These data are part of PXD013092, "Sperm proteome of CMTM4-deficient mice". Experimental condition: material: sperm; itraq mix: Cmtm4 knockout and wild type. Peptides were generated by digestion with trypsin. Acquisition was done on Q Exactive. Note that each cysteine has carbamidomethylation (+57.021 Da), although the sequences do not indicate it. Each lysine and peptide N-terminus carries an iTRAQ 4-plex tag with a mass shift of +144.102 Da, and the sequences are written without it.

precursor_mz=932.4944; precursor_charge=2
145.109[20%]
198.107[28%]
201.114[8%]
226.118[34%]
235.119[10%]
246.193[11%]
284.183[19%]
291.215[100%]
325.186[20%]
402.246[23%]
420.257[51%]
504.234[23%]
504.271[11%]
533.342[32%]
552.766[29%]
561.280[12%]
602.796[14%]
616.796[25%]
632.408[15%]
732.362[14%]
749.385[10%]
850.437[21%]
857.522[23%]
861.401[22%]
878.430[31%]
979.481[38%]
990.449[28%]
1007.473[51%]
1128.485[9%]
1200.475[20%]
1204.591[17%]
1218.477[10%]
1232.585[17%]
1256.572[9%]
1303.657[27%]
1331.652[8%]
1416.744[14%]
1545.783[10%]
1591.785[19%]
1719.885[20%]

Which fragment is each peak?
  145.109 tag ion
  226.118 internal PQ
  291.215 y1
  325.186 internal PQV
  402.246 y2-H2O
  420.257 y2
  504.271 b3-NH3
  533.342 y3
  552.766 b8 2+
  616.796 b9 2+
  632.408 y4
  732.362 b5-NH3
  749.385 b5
  850.437 a6
  857.522 y6
  861.401 b6-NH3
  878.430 b6
  979.481 a7
  990.449 b7-NH3
  1007.473 b7
  1204.591 a9
  1232.585 b9
  1303.657 a10
  1331.652 b10
  1545.783 y12-H2O

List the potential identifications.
{"RYGPMEEPQVIEK": "very strong"}

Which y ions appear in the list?
y1, y2, y3, y4 and y6.